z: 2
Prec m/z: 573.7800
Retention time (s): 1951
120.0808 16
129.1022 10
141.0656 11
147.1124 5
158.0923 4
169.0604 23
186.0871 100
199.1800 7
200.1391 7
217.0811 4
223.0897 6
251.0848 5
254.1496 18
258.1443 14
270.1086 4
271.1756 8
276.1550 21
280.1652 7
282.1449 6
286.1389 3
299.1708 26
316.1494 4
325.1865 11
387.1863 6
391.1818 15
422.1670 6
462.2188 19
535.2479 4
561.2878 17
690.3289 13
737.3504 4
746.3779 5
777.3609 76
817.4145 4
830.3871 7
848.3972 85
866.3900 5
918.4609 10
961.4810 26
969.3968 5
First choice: ANIASEVADEK
Estimated confidence: high, 90%
Formula: C47H79N13O20; Calculated mass: 1145.5564 Da; Error: -9.6 ppm; Backbone bonds with an ion: 9 of 10; Organism: Homo sapiens; Order not shown by the fragments: A1-N2
Ion assignments: 129.1022: y1-H2O, 147.1124: y1, 158.0923: a2, 169.0604: b2-NH3, 186.0871: b2, 217.0811: int. SE, 258.1443: y2-H2O, 271.1756: a3, 276.1550: y2, 282.1449: b3-NH3, 286.1389: int. VAD, 299.1708: b3, 316.1494: int. SEV, 387.1863: int. ASEV, 391.1818: y3, 462.2188: y4, 561.2878: y5, 690.3289: y6, 777.3609: y7, 830.3871: y8-H2O, 848.3972: y8, 961.4810: y9

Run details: Source organism: Homo sapiens. MS2 fragmentation method: HCD.